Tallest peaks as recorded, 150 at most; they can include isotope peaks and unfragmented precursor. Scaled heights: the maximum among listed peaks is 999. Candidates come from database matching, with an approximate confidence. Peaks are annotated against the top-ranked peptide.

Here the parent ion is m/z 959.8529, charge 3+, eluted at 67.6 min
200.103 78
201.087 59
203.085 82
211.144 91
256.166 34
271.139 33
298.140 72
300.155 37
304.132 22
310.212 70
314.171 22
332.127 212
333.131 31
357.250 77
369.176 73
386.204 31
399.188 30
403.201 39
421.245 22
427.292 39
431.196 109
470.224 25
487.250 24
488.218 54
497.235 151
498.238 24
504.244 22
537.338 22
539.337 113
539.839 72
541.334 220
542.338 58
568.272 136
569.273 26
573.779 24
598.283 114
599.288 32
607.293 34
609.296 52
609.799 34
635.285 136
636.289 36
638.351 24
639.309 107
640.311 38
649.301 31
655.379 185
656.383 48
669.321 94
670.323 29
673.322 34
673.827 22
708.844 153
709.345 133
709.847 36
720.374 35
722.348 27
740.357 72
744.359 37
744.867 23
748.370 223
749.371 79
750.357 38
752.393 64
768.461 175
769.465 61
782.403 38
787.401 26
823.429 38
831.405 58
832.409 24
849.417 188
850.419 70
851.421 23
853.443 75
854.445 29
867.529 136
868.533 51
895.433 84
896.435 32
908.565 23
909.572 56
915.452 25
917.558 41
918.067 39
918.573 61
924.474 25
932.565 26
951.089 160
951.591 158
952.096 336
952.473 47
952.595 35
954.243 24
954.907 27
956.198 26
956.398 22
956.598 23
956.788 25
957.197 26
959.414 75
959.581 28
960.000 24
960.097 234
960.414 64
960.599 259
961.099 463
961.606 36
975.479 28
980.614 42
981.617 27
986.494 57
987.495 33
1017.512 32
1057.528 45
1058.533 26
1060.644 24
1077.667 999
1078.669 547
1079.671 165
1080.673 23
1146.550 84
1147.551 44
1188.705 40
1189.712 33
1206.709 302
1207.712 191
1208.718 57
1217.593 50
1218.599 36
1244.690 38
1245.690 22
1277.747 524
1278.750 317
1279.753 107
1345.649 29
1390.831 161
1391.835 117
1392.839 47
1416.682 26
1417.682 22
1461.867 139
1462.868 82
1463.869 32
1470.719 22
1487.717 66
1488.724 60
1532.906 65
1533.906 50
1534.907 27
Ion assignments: 200.103 (int(AQ)), 201.087 (int(AE)), 203.085 (b2), 211.144 (int(PL)), 256.166 (int(AAI)), 271.139 (int(AQA)), 298.140 (int(PAE)), 300.155 (int(AEV)), 304.132 (a3), 310.212 (int(PLV)), 314.171 (int(IAE)), 332.127 (b3), 333.131 (b3 M+1), 357.250 (y3), 369.176 (int(PAEA)), 399.188 (int(TPAE)), 403.201 (a4), 431.196 (b4), 488.218 (b5), 497.235 (int(PAEAQ)), 498.238 (int(PAEAQ) M+1), 537.338 (int(PLVIN)), 539.337 (y10++), 539.839 (y10++ M+1), 541.334 (y5), 542.338 (y5 M+1), 568.272 (int(PAEAQA)), 569.273 (int(PAEAQA) M+1), 607.293 (a6), 635.285 (b6), 636.289 (b6 M+1), 638.351 (y6-NH3), 655.379 (y6), 656.383 (y6 M+1), 720.374 (a7), 748.370 (b7), 749.371 (b7 M+1), 768.461 (y7), 769.465 (y7 M+1), 831.405 (b8-H2O), 832.409 (b8-H2O M+1), 849.417 (b8), 850.419 (b8 M+1), 851.421 (b8 M+2), 867.529 (y8), 868.533 (y8 M+1), 980.614 (y9), 981.617 (y9 M+1), 1017.512 (b10), 1060.644 (y10-NH3), 1077.667 (y10), 1078.669 (y10 M+1), 1079.671 (y10 M+2), 1080.673 (y10 M+3), 1146.550 (b11), 1147.551 (b11 M+1), 1188.705 (y11-H2O), 1189.712 (y11-H2O M+1), 1206.709 (y11), 1207.712 (y11 M+1), 1208.718 (y11 M+2), 1217.593 (b12), 1218.599 (b12 M+1), 1277.747 (y12), 1278.750 (y12 M+1), 1279.753 (y12 M+2), 1345.649 (b13), 1390.831 (y13), 1391.835 (y13 M+1), 1392.839 (y13 M+2), 1416.682 (b14), 1417.682 (b14 M+1), 1461.867 (y14), 1462.868 (y14 M+1), 1463.869 (y14 M+2), 1487.717 (b15), 1488.724 (b15 M+1), 1532.906 (y15), 1533.906 (y15 M+1), 1534.907 (y15 M+2)
Matches:
#1 MAEVGFITPAEAQAAIAEPLVINPSPLK [secure, 99%]
Modified residues: none
Formula: C131H213N31O39S
Calculated monoisotopic mass: 2876.5358 Da
Precursor mass error: +0.4 ppm
Intensity explained: 65%
Bond coverage: 22 of 27
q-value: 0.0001
Protein's organism: Synechocystis sp.
Precursor neutral mass: 2876.537 Da
Residues the ladder does not order: M1-A2, P9-A10, P24-S25, P26-K28

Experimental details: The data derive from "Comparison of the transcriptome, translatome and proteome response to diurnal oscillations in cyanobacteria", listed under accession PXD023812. The sample comes from Synechocystis sp. PCC 6803 substr. GT-I. Conditions of this sample: strain: PCC 6803 substrain GT-I; material: cells; medium: BG-11; setting: turbidostat photobioreactor, artificial day-night light regime, 7% CO2. Proteins were proteolysed with trypsin. The fragmentation method was HCD, and the measurements were made on Q Exactive HF.